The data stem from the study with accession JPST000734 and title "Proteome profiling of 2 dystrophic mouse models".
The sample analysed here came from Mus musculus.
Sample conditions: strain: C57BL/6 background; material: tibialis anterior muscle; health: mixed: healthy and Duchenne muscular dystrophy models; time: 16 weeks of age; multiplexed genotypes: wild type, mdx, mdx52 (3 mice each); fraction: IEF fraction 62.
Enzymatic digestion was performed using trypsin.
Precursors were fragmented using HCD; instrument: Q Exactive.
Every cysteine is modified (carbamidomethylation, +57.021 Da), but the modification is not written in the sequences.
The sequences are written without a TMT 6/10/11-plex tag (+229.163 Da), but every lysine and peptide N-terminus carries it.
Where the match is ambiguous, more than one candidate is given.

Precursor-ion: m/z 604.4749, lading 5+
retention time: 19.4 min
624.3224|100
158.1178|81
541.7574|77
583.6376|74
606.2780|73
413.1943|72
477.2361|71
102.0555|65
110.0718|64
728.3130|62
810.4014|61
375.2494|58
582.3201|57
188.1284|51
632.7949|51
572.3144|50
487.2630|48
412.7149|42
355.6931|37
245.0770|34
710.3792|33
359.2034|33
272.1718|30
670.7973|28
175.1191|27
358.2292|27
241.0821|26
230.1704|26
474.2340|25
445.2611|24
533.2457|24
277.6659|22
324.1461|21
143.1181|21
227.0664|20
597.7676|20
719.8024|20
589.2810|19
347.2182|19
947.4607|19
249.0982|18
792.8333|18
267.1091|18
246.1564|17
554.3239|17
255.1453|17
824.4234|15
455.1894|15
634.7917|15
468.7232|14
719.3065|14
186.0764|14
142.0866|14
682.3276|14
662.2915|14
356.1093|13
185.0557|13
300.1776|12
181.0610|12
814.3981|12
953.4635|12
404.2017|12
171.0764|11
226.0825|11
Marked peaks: imm. E 102.0555; imm. H 110.0718; y1 175.1191; int. ED-H2O 227.0664; cleaved tag 230.1704; int. ED 245.0770; int. EH-H2O 249.0982; y2-NH3 255.1453; int. EH 267.1091; y2 272.1718; int. HW 324.1461; b4(2+) 355.6931; b1 358.2292; y3 359.2034; b5-NH3(2+) 404.2017; b5(2+) 412.7149; b2 445.2611; int. STEH 455.1894; b6-NH3(2+) 468.7232; y7(2+) 474.2340; b6(2+) 477.2361; y4 487.2630; b7-NH3(2+) 533.2457; b7(2+) 541.7574; a3 554.3239; b3 582.3201; y9(2+) 589.2810; b8-NH3(2+) 597.7676; b8(2+) 606.2780; y5 624.3224; y10(2+) 632.7949; b9-NH3(2+) 662.2915; b9(2+) 670.7973; y11(2+) 682.3276; b4 710.3792; b10-H2O(2+) 719.3065; b10-NH3(2+) 719.8024; b10(2+) 728.3130; b11(2+) 792.8333; y6 810.4014; b5 824.4234; y7 947.4607; b6 953.4635
Putative peptide: QSHQNEEEEDEAVSTEHWHQSPR (99%)
Modified residues: only the fixed ones | Theoretical neutral mass: 3017.3339 Da | Mass error: +1.4 ppm | Bonds covered: 21 of 22